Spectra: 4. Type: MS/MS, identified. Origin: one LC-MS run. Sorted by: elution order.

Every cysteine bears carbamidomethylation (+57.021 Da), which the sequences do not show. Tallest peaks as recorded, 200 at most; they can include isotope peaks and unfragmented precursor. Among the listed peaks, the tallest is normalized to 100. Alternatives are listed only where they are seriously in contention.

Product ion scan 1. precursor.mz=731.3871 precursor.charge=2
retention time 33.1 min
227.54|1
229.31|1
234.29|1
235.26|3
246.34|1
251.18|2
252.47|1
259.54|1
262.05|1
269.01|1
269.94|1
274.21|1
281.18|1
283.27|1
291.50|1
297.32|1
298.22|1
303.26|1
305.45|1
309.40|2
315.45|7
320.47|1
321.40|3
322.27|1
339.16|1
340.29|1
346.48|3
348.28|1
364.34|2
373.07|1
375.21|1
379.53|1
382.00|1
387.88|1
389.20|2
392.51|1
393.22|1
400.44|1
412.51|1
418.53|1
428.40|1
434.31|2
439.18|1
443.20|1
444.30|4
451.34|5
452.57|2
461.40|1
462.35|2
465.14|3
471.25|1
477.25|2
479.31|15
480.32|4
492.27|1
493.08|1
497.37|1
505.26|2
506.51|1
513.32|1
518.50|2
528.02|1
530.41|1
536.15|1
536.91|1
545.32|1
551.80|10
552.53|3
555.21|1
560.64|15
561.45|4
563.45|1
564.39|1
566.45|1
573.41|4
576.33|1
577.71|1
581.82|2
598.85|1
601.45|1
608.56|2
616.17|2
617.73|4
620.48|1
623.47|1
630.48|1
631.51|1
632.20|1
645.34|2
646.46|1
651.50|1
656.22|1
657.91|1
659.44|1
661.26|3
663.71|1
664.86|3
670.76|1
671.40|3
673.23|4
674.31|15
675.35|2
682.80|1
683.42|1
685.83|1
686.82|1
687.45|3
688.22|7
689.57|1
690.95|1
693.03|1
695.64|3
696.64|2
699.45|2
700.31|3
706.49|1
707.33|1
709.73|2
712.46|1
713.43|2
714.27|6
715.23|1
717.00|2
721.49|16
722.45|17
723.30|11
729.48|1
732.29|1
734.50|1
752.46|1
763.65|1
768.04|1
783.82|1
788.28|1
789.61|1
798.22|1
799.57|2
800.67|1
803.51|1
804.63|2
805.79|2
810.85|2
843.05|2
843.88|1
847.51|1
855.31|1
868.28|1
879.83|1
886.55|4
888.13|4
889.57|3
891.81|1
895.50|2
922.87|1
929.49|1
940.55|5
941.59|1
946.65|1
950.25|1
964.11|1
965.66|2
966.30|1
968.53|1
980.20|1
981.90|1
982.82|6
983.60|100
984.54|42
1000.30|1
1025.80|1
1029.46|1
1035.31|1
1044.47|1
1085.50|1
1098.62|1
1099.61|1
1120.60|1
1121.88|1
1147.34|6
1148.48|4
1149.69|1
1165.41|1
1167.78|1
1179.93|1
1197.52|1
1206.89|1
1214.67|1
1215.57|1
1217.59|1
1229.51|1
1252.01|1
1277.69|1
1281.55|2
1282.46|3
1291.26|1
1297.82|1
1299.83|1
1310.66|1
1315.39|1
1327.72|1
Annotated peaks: 315.45 = y2 | 444.30 = y3 | 573.41 = y4 | 886.55 = y7 | 983.60 = y8 | 560.64 = y9++ | 674.31 = y11++ | 479.31 = b4 | 889.57 = b8 | 551.80 = y9-H2O++ | 451.34 = a4 | 722.45 = p-H2O++ | 480.32 = b4 13C | 984.54 = y8 13C
Shortlist: {"DLLHPSPEEEK[+6.0201]R[+6.0201]": "99%"}

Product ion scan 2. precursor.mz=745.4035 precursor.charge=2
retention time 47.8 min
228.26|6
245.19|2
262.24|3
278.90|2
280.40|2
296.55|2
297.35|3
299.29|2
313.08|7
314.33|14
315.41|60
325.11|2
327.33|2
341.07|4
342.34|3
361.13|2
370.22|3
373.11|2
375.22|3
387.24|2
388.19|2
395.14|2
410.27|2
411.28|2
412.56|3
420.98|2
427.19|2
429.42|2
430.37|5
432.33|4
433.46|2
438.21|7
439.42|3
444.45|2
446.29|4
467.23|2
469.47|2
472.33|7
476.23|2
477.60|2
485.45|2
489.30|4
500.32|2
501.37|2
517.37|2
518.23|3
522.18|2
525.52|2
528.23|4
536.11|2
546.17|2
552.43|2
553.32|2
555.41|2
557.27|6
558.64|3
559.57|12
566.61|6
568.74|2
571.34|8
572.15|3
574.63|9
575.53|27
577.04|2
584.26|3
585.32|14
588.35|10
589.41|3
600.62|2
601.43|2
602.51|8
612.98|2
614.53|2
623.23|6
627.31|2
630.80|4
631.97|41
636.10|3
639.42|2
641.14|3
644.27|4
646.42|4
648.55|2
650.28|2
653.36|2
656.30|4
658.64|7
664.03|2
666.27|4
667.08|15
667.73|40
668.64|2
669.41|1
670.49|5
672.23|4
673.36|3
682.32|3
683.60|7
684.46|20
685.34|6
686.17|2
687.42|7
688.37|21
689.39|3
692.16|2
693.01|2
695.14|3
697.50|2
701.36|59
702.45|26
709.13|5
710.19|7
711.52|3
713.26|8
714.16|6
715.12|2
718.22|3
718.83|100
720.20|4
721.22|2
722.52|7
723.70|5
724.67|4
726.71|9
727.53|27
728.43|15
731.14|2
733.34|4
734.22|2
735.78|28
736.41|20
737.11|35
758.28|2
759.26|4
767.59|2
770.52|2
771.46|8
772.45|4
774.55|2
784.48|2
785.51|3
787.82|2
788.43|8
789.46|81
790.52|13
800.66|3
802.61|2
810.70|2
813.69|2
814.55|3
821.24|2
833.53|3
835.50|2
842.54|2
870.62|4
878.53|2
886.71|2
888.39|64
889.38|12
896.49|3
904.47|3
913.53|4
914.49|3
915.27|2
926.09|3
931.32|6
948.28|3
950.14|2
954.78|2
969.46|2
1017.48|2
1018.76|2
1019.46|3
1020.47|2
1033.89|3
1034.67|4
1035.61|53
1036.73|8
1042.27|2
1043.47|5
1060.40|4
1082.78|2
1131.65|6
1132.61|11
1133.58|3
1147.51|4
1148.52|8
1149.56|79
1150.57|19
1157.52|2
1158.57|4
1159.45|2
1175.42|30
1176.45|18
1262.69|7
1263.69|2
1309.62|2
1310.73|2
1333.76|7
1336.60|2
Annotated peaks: 315.41 = y2 | 430.37 = y3 | 559.57 = y4 | 688.37 = y5 | 789.46 = y6 | 888.39 = y7 | 1035.61 = y8 | 1149.56 = y9 | 575.53 = y9++ | 1262.69 = y10 | 631.97 = y10++ | 1333.76 = y11 | 667.73 = y11++ | 228.26 = b3 | 602.51 = b6 | 701.36 = b7 | 1175.42 = b11 | 1309.62 = b12 | 1017.48 = y8-H2O | 1132.61 = y9-NH3 | 438.21 = b5-NH3 | 584.26 = b6-H2O | 585.32 = b6-NH3 | 684.46 = b7-NH3 | 784.48 = b8-H2O | 913.53 = b9-H2O | 1043.47 = b10-NH3 | 1157.52 = b11-H2O | 1158.57 = b11-NH3 | 736.41 = p-H2O++ | 685.34 = b7-NH3 13C | 689.39 = y5 13C | 702.45 = b7 13C | 790.52 = y6 13C | 889.38 = y7 13C | 1036.73 = y8 13C | 1133.58 = y9-NH3 13C | 1150.57 = y9 13C | 1159.45 = b11-NH3 13C | 1176.45 = b11 13C | 1263.69 = y10 13C | 1310.73 = b12 13C
Shortlist: {"GVAINFVTEEDK[+6.0201]R[+6.0201]": "99%"}

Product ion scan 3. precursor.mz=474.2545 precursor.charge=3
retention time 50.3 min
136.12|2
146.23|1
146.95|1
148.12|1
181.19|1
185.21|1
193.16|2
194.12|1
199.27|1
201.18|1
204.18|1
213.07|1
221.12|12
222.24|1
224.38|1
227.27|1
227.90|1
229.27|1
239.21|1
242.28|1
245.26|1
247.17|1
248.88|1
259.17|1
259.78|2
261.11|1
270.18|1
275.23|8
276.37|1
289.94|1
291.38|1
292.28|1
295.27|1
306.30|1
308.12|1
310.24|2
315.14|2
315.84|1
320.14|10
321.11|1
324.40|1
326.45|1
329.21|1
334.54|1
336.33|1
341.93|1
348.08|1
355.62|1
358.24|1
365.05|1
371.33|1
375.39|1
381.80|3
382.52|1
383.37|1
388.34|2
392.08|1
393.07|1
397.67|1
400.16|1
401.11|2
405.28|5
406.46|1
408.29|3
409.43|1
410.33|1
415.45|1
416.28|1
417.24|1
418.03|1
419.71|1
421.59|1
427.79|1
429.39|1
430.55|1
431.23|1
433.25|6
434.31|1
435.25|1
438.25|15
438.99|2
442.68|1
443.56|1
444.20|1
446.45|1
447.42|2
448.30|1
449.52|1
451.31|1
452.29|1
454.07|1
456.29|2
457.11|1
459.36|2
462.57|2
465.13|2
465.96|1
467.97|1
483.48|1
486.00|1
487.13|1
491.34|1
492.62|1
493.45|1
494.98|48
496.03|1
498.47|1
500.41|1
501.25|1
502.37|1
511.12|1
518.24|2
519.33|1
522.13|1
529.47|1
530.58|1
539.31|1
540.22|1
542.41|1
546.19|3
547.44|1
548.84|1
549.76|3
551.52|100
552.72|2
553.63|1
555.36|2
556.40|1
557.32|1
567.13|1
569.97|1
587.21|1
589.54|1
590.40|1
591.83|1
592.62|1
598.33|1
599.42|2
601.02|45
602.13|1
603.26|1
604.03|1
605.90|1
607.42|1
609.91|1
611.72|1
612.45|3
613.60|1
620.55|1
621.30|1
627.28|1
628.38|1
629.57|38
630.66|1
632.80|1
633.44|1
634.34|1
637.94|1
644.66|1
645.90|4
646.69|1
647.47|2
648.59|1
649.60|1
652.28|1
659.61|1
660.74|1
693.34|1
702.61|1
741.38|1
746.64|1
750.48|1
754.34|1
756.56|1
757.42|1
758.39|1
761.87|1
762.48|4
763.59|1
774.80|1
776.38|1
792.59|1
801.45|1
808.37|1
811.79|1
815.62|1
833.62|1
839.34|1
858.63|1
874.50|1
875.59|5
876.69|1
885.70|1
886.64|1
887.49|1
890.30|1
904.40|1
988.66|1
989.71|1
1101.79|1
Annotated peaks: 447.42 = y3 | 259.78 = y4++ | 647.47 = y5 | 762.48 = y6 | 381.80 = y6++ | 875.59 = y7 | 438.25 = y7++ | 494.98 = y8++ | 551.52 = y9++ | 601.02 = y10++ | 401.11 = y10+++ | 629.57 = y11++ | 221.12 = b2 | 320.14 = b3 | 433.25 = b4 | 193.16 = a2 | 405.28 = a4 | 434.31 = b4 13C | 448.30 = y3 13C | 648.59 = y5 13C | 763.59 = y6 13C | 876.69 = y7 13C
Shortlist: {"YGVIILDEAHER[+6.0201]": "99%"}

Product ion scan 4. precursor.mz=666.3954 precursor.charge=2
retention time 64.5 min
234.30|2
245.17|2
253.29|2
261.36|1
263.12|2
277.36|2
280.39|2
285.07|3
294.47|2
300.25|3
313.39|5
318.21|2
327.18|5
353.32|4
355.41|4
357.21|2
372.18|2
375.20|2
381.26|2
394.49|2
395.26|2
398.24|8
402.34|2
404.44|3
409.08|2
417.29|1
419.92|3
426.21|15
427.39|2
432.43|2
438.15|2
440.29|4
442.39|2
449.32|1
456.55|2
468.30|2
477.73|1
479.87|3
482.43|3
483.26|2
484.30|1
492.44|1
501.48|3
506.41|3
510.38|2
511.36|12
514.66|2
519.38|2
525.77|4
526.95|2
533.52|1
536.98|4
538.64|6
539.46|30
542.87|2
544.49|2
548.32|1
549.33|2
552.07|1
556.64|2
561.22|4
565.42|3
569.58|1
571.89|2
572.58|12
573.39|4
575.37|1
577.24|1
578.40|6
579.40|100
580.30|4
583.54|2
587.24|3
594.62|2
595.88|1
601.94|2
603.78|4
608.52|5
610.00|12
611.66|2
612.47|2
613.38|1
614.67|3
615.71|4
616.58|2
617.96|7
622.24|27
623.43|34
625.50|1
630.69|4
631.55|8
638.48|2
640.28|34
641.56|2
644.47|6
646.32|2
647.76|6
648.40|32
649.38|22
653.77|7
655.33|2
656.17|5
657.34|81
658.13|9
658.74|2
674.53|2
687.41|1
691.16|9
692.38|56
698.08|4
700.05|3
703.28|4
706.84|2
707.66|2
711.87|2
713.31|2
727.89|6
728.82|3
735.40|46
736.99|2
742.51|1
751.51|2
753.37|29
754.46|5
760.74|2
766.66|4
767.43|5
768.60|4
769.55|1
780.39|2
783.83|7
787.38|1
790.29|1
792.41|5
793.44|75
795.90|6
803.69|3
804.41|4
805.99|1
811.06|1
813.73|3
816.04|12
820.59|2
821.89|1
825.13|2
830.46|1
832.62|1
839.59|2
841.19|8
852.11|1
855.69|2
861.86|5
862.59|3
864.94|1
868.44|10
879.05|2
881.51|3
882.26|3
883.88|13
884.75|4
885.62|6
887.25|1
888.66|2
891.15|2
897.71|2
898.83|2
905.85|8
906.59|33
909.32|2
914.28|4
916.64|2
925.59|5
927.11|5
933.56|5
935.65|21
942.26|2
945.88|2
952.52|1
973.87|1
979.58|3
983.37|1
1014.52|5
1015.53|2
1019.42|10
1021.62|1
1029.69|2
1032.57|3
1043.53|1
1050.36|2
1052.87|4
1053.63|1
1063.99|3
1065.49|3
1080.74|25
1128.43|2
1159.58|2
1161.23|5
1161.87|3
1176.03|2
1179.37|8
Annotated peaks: 353.32 = y3 | 579.40 = y5 | 692.38 = y6 | 793.44 = y7 | 906.59 = y8 | 1019.42 = y9 | 426.21 = b5 | 539.46 = b6 | 640.28 = b7 | 753.37 = b8 | 979.58 = b10 | 572.58 = y11-H2O++ | 735.40 = b8-H2O | 1032.57 = b11-H2O | 398.24 = a5 | 511.36 = a6 | 622.24 = b7-H2O or y12-H2O++ | 657.34 = p-H2O++ | 427.39 = b5 13C | 580.30 = y5 13C | 754.46 = b8 13C
Shortlist: {"AVAALLTIPEAEK[+6.0201]": "99%"}

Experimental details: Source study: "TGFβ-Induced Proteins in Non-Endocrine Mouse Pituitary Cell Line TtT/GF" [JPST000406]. The biological source of the sample is Mus musculus. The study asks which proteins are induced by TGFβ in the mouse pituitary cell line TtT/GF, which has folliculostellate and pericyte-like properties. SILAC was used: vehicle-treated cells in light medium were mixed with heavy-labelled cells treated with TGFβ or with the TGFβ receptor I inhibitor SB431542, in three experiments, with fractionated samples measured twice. Sample conditions: strain: TtT/GF; material: cultured cells; silac mix: vehicle (light) and TGFβ (heavy); fraction: fraction 5. Digestion enzyme: trypsin. Instrument = LTQ Orbitrap. Fragment tolerance: 0.5 m/z.